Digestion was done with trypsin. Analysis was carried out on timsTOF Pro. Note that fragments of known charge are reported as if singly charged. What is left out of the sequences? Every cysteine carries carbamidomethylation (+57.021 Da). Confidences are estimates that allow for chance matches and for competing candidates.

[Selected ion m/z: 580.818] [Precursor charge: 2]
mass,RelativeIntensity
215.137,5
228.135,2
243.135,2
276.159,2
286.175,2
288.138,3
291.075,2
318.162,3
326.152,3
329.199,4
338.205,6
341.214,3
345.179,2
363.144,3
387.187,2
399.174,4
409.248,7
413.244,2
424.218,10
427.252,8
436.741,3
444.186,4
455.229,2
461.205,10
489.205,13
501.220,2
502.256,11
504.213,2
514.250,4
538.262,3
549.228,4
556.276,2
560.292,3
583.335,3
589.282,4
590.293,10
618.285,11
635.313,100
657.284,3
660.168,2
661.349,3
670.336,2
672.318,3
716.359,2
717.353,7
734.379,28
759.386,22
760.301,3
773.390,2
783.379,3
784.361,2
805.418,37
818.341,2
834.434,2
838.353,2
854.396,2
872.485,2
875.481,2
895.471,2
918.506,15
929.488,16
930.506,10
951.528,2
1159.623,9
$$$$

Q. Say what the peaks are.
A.
| m/z | ion |
|---|---|
| 424.22 | y3 |
| 538.26 | y4 |
| 635.31 | y5 |
| 318.16 | y5++ |
| 734.38 | y6 |
| 805.42 | y7 |
| 918.51 | y8 |
| 243.14 | b2 |
| 427.25 | b4 |
| 618.29 | y5-NH3 |
| 717.35 | y6-NH3 |
| 338.21 | b3-H2O |
| 409.25 | b4-H2O |
| 834.43 | b8-NH3 |
| 215.14 | a2 |
| 489.21 | internal PNNY |

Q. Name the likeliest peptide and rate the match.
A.
- ELLAVPNNYK (0.99)

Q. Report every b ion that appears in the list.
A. b2 and b4.

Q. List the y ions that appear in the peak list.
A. y3, y4, y5, y6, y7 and y8.

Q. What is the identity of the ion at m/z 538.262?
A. The peak at m/z 538.262 is assigned to y4, which represents the last 4 residues (NNYK), charge 1+.